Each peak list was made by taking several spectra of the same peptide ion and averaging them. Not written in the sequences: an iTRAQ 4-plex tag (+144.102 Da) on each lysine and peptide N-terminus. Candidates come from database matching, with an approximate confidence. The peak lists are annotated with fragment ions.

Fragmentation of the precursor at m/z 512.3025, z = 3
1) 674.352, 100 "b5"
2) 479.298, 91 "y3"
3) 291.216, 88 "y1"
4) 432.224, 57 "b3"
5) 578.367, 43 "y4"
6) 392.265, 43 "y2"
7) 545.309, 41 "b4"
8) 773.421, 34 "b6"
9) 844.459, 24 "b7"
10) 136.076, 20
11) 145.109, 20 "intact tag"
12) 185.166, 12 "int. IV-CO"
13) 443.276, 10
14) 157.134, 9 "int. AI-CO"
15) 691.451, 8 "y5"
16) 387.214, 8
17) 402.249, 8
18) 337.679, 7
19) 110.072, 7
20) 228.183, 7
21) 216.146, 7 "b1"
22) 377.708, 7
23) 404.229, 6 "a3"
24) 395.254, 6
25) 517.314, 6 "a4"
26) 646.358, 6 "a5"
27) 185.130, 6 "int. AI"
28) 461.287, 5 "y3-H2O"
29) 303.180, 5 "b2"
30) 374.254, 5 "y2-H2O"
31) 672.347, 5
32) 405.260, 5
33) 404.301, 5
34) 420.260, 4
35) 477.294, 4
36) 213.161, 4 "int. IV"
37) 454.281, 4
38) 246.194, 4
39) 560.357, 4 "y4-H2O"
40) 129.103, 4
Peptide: ASEIEVAIVSTK
Conf.: 99%
Chemical formula: C62[13C]6H119N15[15N]2O22
Residues whose order the peaks leave open: none

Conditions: organism=Plasmodium falciparum. Note that fragmentation was by HCD.